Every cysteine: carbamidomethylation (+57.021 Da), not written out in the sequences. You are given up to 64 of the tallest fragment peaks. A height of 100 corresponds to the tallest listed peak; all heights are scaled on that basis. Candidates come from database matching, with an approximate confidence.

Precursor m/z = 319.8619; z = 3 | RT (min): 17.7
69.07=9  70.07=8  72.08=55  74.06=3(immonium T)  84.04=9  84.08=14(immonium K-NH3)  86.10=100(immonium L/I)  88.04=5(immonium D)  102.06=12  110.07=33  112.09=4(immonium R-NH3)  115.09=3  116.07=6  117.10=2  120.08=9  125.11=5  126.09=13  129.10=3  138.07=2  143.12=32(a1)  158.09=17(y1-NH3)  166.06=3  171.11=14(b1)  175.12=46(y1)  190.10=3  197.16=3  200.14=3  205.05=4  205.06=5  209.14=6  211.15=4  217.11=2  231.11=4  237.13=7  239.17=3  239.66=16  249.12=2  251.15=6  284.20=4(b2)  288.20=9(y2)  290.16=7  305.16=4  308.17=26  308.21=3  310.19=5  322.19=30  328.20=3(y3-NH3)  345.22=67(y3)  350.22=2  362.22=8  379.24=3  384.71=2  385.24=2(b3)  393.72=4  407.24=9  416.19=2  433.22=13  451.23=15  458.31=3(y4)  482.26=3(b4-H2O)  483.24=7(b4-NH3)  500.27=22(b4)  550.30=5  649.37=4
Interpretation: [Acetyl]-KLTDIGIR
ID confidence: highly likely
Lower-ranked matches: nothing close
Formula: C42H76N12O13
Precursor mass error: -1.7 ppm
Bond coverage: 7 of 7
Species: Mus musculus
Residues whose order the peaks leave open: none

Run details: The biological source of the sample is Mus musculus. Conditions of this sample: genotype: wild type; treatment: IgG control pull-down. Proteins were subjected to digestion with trypsin. Acquisition: HCD on Q Exactive.